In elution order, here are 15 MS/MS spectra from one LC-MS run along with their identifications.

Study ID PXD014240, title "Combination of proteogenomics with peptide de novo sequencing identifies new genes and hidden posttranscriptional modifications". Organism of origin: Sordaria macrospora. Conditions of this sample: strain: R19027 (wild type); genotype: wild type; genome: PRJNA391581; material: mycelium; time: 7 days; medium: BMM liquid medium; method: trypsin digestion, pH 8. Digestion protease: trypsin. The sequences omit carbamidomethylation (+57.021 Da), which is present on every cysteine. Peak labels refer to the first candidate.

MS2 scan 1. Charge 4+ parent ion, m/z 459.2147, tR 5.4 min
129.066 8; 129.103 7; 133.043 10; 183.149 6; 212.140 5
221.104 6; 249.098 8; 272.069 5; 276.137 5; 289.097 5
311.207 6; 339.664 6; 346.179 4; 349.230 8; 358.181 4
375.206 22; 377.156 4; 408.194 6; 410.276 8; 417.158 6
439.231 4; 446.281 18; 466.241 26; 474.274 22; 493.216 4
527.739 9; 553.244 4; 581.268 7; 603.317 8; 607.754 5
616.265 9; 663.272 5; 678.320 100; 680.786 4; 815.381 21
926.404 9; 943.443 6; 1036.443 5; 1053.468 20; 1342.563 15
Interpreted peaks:
* 466.241 = y3 +YQR
* 581.268 = y4 +D
* 678.320 = y5 +P
* 339.664 = y5^2
* 815.381 = y6 +H
* 408.194 = y6^2
* 943.443 = y7 +Q
* 616.265 = y9^2 +CQ
* 680.786 = y10^2 +E
* 276.137 = b2 +KM[Oxidation]
* 375.206 = b3 +V
* 474.274 = b4 +V
* 603.317 = b5 +E
* 926.404 = y7-17
* 527.739 = y8-17^2
* 607.754 = y9-17^2
* 1342.563 = y10-18
* 212.140 = b2-64
* 311.207 = b3-64
* 358.181 = b3-17
* 410.276 = b4-64
* 446.281 = a4
* 289.097 = int(CQ)
* 346.179 = int(M[Oxidation]VV)
* 417.158 = int(CQQ)
* 133.043 = imm C(cam)
First choice: KM[Oxidation]VVECQQHPDYQR
Estimated confidence: 99%
Formula: C76H120N24O25S2
Theoretical neutral mass: 1832.8298 Da
Error: -0.1 ppm

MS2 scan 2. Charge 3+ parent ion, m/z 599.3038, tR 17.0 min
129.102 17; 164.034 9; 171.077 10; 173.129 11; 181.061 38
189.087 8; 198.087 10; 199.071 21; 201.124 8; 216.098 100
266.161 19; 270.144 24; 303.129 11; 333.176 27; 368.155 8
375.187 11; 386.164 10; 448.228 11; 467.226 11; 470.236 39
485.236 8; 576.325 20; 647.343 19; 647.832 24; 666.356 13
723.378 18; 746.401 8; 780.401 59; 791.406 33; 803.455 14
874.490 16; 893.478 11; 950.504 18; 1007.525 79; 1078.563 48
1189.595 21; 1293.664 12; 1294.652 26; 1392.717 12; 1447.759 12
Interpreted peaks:
* 333.176 = y3 +KAD
* 470.236 = y4 +H
* 666.356 = y6 +PV
* 723.378 = y7 +G
* 780.401 = y8 +G
* 893.478 = y9 +L
* 950.504 = y10 +G
* 1007.525 = y11 +G
* 1078.563 = y12 +A
* 1293.664 = y14 +SQ
* 1392.717 = y15 +V
* 216.098 = b2 +SQ
* 303.129 = b3 +S
* 1189.595 = y13-17
* 198.087 = b2-18
* 199.071 = b2-17
* 386.164 = b4-18
* 485.236 = b5-18
* 171.077 = int(ST-18)
* 173.129 = int(TV-28)
* 189.087 = int(ST)
* 201.124 = int(TV)
* 266.161 = int(HK)
* 375.187 = int(STVS)
First choice: SQSTVSQAGGLGGPVHKAD
Estimated confidence: 99%
Formula: C74H122N24O28
Theoretical neutral mass: 1794.8860 Da
Error: +2.0 ppm

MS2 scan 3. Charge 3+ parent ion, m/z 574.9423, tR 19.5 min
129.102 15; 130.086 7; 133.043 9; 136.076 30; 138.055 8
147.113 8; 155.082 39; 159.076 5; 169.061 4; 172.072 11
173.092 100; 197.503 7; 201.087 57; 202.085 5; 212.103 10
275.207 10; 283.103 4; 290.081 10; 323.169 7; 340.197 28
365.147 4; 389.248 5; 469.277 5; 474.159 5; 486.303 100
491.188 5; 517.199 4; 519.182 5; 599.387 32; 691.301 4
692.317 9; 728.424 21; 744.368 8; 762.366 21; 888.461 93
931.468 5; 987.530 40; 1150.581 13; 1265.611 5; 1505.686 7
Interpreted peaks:
* 147.113 = y1 +K
* 275.207 = y2 +K
* 389.248 = y3 +N
* 486.303 = y4 +P
* 599.387 = y5 +L
* 728.424 = y6 +E
* 888.461 = y7 +C
* 987.530 = y8 +V
* 1150.581 = y9 +Y
* 201.087 = b2 +AE
* 129.102 = y1-18
* 130.086 = y1-17
* 469.277 = y4-17
* 1505.686 = y13-17
* 173.092 = a2
* 172.072 = int(GN)
* 212.103 = int(PN)
* 290.081 = int(CE)
* 340.197 = int(PNK)
* 365.147 = int(SNY)
* 133.043 = imm C(cam)
* 136.076 = imm Y
First choice: AEGNSNYVCELPNKK
Estimated confidence: 99%
Formula: C72H115N21O26S
Theoretical neutral mass: 1721.8043 Da
Error: +0.5 ppm

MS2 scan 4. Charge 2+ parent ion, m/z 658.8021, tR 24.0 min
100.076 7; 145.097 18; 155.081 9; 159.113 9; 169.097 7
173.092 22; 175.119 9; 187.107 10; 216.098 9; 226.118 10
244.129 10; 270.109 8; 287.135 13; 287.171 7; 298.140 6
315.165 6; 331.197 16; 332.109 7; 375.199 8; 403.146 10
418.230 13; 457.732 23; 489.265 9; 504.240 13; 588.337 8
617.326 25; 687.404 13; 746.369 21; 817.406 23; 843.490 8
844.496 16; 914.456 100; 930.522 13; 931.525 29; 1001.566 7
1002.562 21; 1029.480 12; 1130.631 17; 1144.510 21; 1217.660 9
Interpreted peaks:
* 175.119 = y1 +R
* 375.199 = y3 +AE
* 504.240 = y4 +E
* 617.326 = y5 +I
* 746.369 = y6 +E
* 817.406 = y7 +A
* 914.456 = y8 +P
* 457.732 = y8^2
* 1029.480 = y9 +D
* 1144.510 = y10 +D
* 173.092 = b2 +AT
* 403.146 = b4 +DD
* 287.135 = y2-17
* 155.081 = b2-18
* 270.109 = b3-18
* 145.097 = a2
* 169.097 = int(PA)
* 298.140 = int(PAE)
* 332.109 = int(TDD)
First choice: ATDDPAEIEAER
Estimated confidence: 99%
Formula: C53H85N15O24
Theoretical neutral mass: 1315.5892 Da
Error: +0.3 ppm
Probable co-eluting peptide: VSGAASGVVVASPSK (2+), giving b2 187.107, b3 244.129, b4 315.165, y3 331.197, y4 418.230, y5 489.265, y6 588.337, y7 687.404, y9 843.490, y10 930.522, y11 1001.566

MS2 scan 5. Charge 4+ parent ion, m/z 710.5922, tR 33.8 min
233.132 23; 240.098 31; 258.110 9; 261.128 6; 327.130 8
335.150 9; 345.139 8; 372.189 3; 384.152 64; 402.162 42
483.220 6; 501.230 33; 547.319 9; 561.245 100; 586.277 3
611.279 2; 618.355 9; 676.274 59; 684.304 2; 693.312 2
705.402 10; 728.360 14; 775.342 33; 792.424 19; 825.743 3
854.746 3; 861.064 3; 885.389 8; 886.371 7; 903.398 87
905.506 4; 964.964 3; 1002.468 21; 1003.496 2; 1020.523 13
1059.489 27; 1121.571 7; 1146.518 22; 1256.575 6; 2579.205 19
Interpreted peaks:
* 547.319 = y5
* 618.355 = y6 +A
* 705.402 = y7 +S
* 792.424 = y8 +S
* 905.506 = y9 +L
* 1020.523 = y10 +D
* 1121.571 = y11 +T
* 2579.205 = y24
* 261.128 = b2 +M[Oxidation]L
* 1003.496 = y10-17
* 483.220 = b9-18^2
* 1059.489 = b19-17^2
* 233.132 = a2
First choice: M[Oxidation]LSEGHQIASHTWSHTDLSSATTAVR
Estimated confidence: 90%
Formula: C119H187N37O42S
Theoretical neutral mass: 2838.3355 Da
Error: +1.5 ppm

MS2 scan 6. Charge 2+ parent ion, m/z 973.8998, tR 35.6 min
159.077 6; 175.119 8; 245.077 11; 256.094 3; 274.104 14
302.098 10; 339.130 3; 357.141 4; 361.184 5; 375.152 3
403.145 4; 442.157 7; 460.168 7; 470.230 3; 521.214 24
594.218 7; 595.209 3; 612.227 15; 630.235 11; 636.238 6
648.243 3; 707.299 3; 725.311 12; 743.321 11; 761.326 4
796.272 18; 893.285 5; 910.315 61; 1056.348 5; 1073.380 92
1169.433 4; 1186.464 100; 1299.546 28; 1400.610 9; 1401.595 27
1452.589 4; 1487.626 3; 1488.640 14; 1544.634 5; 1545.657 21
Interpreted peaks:
* 175.119 = y1 +R
* 361.184 = y3 +GE
* 521.214 = y4 +C
* 636.238 = y5 +D
* 796.272 = y6 +C
* 910.315 = y7 +N
* 1073.380 = y8 +Y
* 1186.464 = y9 +L
* 1299.546 = y10 +I
* 1487.626 = y12 +ST
* 159.077 = b2 +SA
* 274.104 = b3 +D
* 403.145 = b4 +E
* 460.168 = b5 +G
* 648.243 = b7 +ST
* 761.326 = b8 +I
* 893.285 = y7-17
* 1056.348 = y8-17
* 1169.433 = y9-17
* 256.094 = b3-18
* 442.157 = b5-18
* 630.235 = b7-18
* 743.321 = b8-18
* 375.152 = a4
* 245.077 = int(DE)
* 302.098 = int(DEG)
First choice: SADEGSTILYNCDCGER
Estimated confidence: 99%
Formula: C76H119N23O33S2
Theoretical neutral mass: 1945.7782 Da
Error: +3.5 ppm

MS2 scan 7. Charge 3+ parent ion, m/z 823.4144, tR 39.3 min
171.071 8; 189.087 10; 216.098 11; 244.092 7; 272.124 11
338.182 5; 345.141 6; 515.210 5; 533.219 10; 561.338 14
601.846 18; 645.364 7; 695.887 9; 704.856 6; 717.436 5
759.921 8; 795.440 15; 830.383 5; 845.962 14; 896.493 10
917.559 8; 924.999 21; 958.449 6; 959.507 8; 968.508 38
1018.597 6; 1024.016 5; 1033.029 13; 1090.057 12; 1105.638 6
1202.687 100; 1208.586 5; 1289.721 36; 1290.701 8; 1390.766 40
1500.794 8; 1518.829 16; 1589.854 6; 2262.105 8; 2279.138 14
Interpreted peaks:
* 561.338 = y5
* 717.436 = y6 +R
* 917.559 = y8 +SL
* 1018.597 = y9 +T
* 1105.638 = y10 +S
* 1202.687 = y11 +P
* 601.846 = y11^2
* 1289.721 = y12 +S
* 645.364 = y12^2
* 1390.766 = y13 +T
* 695.887 = y13^2
* 1518.829 = y14 +Q
* 759.921 = y14^2
* 1589.854 = y15 +A
* 795.440 = y15^2
* 845.962 = y16^2 +T
* 896.493 = y17^2 +T
* 924.999 = y18^2 +G
* 968.508 = y19^2 +S
* 1033.029 = y20^2 +E
* 1090.057 = y21^2 +N
* 189.087 = b2 +ST
* 533.219 = b5 +TNE
* 1500.794 = y14-18
* 959.507 = y19-18^2
* 1024.016 = y20-18^2
* 2262.105 = y22-18
* 272.124 = b3-18
* 515.210 = b5-18
* 216.098 = int(TN)
* 244.092 = int(NE)
* 345.141 = int(TNE)
First choice: STTNESGTTAQTSPSTSLRPGFLK
Estimated confidence: 99%
Formula: C103H170N30O40
Theoretical neutral mass: 2467.2191 Da
Error: +0.9 ppm

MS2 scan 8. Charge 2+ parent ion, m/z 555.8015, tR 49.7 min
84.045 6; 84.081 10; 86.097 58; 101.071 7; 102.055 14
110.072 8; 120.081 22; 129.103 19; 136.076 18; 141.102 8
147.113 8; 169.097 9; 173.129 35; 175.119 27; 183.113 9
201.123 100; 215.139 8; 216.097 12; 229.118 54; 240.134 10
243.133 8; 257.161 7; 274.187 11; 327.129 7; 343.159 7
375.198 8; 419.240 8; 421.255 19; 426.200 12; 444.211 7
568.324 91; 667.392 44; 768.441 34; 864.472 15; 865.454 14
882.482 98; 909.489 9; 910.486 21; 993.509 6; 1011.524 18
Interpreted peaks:
* 175.119 = y1 +R
* 274.187 = y2 +V
* 421.255 = y3 +F
* 568.324 = y4 +F
* 667.392 = y5 +V
* 768.441 = y6 +T
* 882.482 = y7 +N
* 1011.524 = y8 +E
* 229.118 = b2 +VE
* 343.159 = b3 +N
* 444.211 = b4 +T
* 257.161 = y2-17
* 864.472 = y7-18
* 865.454 = y7-17
* 993.509 = y8-18
* 426.200 = b4-18
* 201.123 = a2
* 216.097 = int(NT)
* 84.045 = imm E-18
* 102.055 = imm E
* 120.081 = imm F
First choice: VENTVFFVR
Estimated confidence: 99%
Formula: C52H79N13O14
Theoretical neutral mass: 1109.5869 Da
Error: +1.4 ppm

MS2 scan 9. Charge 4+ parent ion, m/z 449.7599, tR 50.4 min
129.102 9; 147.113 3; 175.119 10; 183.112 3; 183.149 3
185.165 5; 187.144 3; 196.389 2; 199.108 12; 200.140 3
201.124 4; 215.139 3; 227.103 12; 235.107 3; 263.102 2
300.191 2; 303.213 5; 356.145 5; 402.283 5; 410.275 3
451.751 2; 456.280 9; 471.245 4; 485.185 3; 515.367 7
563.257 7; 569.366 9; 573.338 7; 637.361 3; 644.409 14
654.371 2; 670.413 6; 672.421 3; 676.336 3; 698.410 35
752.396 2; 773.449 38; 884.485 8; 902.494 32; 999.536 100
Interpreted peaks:
* 175.119 = y1 +R
* 303.213 = y2 +K
* 402.283 = y3 +V
* 515.367 = y4 +L
* 644.409 = y5 +E
* 773.449 = y6 +E
* 902.494 = y7 +E
* 451.751 = y7^2
* 456.280 = b4
* 569.366 = b5 +L
* 698.410 = b6 +E
* 884.485 = y7-18
* 670.413 = a6
* 199.108 = int(PE-28)
* 227.103 = int(PE)
* 356.145 = int(PEE)
* 471.245 = int(LDLE)
* 485.185 = int(PEEE)
First choice: KVLDLEVPEEELVKR
Estimated confidence: 99%
Formula: C80H138N20O26
Theoretical neutral mass: 1795.0091 Da
Error: +0.8 ppm

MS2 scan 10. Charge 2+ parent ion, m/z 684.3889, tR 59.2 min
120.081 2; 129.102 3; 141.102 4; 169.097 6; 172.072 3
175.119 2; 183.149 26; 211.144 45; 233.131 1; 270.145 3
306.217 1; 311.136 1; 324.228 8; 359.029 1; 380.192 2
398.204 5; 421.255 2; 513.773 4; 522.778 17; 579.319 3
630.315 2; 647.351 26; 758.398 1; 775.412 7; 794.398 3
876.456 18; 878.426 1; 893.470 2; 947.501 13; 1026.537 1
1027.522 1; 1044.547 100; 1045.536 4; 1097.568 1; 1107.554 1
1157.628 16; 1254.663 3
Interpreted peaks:
* 175.119 = y1 +R
* 421.255 = y3 +VF
* 647.351 = y5 +PE
* 775.412 = y6 +Q
* 876.456 = y7 +T
* 1044.547 = y9 +PA
* 522.778 = y9^2
* 1157.628 = y10 +L
* 579.319 = y10^2
* 211.144 = b2 +LP
* 324.228 = b3 +L
* 1026.537 = y9-18
* 1027.522 = y9-17
* 513.773 = y9-18^2
* 306.217 = b3-18
* 183.149 = a2
* 141.102 = int(PA-28)
* 169.097 = int(PA)
* 270.145 = int(PAT)
* 398.204 = int(PATQ)
* 120.081 = imm F
First choice: LPLPATQPEVFR
Estimated confidence: 99%
Formula: C64H102N16O17
Theoretical neutral mass: 1366.7609 Da
Error: +1.7 ppm

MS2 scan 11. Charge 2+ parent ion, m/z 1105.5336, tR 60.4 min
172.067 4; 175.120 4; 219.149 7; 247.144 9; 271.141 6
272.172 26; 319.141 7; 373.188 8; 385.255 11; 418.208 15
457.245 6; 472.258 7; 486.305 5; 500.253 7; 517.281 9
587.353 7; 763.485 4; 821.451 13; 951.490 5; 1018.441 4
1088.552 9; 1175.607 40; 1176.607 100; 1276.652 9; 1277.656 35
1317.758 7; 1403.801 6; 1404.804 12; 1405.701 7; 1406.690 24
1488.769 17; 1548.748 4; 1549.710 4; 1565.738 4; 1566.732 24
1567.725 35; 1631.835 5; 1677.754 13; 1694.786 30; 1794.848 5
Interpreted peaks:
* 175.120 = y1 +R
* 272.172 = y2 +P
* 385.255 = y3 +L
* 486.305 = y4 +T
* 587.353 = y5 +T
* 821.451 = y7 +SF
* 1175.607 = y10 +PQE
* 1276.652 = y11 +T
* 1405.701 = y12 +E
* 1565.738 = y13 +C
* 247.144 = b2 +VF
* 418.208 = b4 +GN
* 517.281 = b5 +V
* 500.253 = b5-17
* 1018.441 = b9-17
* 219.149 = a2
* 271.141 = int(GNV)
* 319.141 = int(FGN)
First choice: VFGNVQCETPQESFTTLPR
Estimated confidence: 99%
Formula: C96H148N26O32S
Theoretical neutral mass: 2209.0474 Da
Error: +2.4 ppm

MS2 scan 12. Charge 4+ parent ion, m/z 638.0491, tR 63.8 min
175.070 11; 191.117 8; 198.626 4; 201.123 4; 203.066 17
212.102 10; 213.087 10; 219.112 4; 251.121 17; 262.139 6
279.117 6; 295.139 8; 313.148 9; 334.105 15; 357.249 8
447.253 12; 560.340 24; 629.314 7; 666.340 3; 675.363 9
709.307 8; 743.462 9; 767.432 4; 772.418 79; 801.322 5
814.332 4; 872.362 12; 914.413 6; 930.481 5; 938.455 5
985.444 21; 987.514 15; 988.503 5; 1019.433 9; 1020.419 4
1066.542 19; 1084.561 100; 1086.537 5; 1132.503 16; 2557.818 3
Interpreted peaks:
* 262.139 = y2 +DK
* 447.253 = y4 +GK
* 560.340 = y5 +L
* 675.363 = y6 +D
* 772.418 = y7 +P
* 930.481 = y9 +GT
* 987.514 = y10 +G
* 1084.561 = y11 +P
* 203.066 = b2 +SD
* 334.105 = b3 +M
* 1066.542 = y11-18
* 175.070 = a2
* 191.117 = int(FA-28)
* 212.102 = int(PGG)
* 213.087 = int(PD)
* 219.112 = int(FA)
* 251.121 = int(MF-28)
* 279.117 = int(MF)
* 313.148 = int(PGGT)
First choice: SDMFAENAWHYIPGGTPDLGKDK
Estimated confidence: 90%
Formula: C114H165N29O36S
Theoretical neutral mass: 2548.1693 Da
Error: -0.8 ppm

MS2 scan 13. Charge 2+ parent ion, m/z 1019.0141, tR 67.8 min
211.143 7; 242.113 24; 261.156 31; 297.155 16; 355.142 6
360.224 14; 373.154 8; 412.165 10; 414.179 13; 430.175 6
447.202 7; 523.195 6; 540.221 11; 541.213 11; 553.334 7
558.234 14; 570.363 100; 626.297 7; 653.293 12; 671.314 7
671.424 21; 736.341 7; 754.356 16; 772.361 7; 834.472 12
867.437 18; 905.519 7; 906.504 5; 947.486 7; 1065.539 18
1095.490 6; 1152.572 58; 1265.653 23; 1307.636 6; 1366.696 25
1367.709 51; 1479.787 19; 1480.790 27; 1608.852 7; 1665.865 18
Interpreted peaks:
* 261.156 = y2 +NK
* 360.224 = y3 +V
* 570.363 = y5 +PL
* 834.472 = y7 +YT
* 1065.539 = y9 +CA
* 1152.572 = y10 +S
* 1265.653 = y11 +I
* 1366.696 = y12 +T
* 1479.787 = y13 +L
* 242.113 = b3 +SGP
* 373.154 = b4 +M
* 430.175 = b5 +G
* 558.234 = b6 +Q
* 671.314 = b7 +L
* 772.361 = b8 +T
* 553.334 = y5-17
* 355.142 = b4-18
* 412.165 = b5-18
* 540.221 = b6-18
* 541.213 = b6-17
* 754.356 = b8-18
* 867.437 = b9-18
* 211.143 = int(PL)
* 414.179 = int(PMGQ)
* 1480.790 = y13 iso1
First choice: SGPMGQLTISCAYTPLVNK
Estimated confidence: 99%
Formula: C88H145N23O28S2
Theoretical neutral mass: 2036.0071 Da
Error: +3.2 ppm

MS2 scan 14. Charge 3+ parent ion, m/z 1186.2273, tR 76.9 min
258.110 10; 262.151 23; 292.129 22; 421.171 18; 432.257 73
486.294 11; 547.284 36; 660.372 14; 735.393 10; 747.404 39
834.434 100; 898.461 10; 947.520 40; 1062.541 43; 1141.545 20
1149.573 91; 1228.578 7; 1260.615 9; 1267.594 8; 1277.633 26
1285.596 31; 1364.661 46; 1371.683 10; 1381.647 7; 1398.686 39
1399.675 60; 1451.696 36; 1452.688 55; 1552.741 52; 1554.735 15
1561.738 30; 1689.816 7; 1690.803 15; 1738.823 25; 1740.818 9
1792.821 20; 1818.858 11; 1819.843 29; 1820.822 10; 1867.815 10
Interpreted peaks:
* 262.151 = y2 +SR
* 432.257 = y4 +GL
* 547.284 = y5 +D
* 660.372 = y6 +I
* 747.404 = y7 +S
* 834.434 = y8 +S
* 947.520 = y9 +I
* 1062.541 = y10 +D
* 1149.573 = y11 +S
* 1277.633 = y12 +Q
* 1364.661 = y13 +S
* 1451.696 = y14 +S
* 1552.741 = y15 +T
* 1738.823 = y16 +W
* 735.393 = b6
* 898.461 = b7 +Y
* 1141.545 = b9 +NE
* 1228.578 = b10 +S
* 1285.596 = b11 +G
* 1398.686 = b12 +I
* 1561.738 = b13 +Y
* 1689.816 = b14 +Q
* 1818.858 = b15 +E
* 1260.615 = y12-17
* 1267.594 = b11-18
* 1381.647 = b12-17
* 258.110 = int(QE)
* 292.129 = int(YQ)
* 421.171 = int(YQE)
* 1452.688 = y14 iso1
First choice: VIAWQHYNESGIYQEWTSSQSDISSIDGLSR
Estimated confidence: 99%
Formula: C156H230N42O54
Theoretical neutral mass: 3555.6543 Da
Error: +1.6 ppm

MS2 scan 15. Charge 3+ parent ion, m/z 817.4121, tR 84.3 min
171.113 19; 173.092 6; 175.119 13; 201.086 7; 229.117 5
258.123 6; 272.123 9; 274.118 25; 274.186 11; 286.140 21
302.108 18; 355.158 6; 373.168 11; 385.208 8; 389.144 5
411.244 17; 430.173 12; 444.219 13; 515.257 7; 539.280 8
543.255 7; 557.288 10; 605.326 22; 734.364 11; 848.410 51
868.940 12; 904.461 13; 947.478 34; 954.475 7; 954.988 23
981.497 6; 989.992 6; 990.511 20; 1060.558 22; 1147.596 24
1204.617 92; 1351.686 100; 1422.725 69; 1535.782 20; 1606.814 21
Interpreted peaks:
* 175.119 = y1 +R
* 274.186 = y2 +V
* 411.244 = y3 +H
* 605.326 = y5 +GH
* 734.364 = y6 +E
* 848.410 = y7 +N
* 947.478 = y8 +V
* 1060.558 = y9 +L
* 1147.596 = y10 +S
* 1204.617 = y11 +G
* 1351.686 = y12 +F
* 1422.725 = y13 +A
* 1535.782 = y14 +L
* 1606.814 = y15 +A
* 954.475 = y18^2 +TAE
* 989.992 = y19^2 +A
* 171.113 = b2 +GI
* 286.140 = b3 +D
* 543.255 = b5 +WA
* 981.497 = y19-17^2
* 515.257 = a5
* 173.092 = int(AT)
* 201.086 = int(AE)
* 229.117 = int(ID)
* 258.123 = int(WA)
* 272.123 = int(AEA)
* 373.168 = int(ATAE)
* 385.208 = int(AEAL)
First choice: GIDWATAEALAFGSLVNEGHHVR
Estimated confidence: 99%
Formula: C109H164N32O33
Theoretical neutral mass: 2449.2139 Da
Error: +0.3 ppm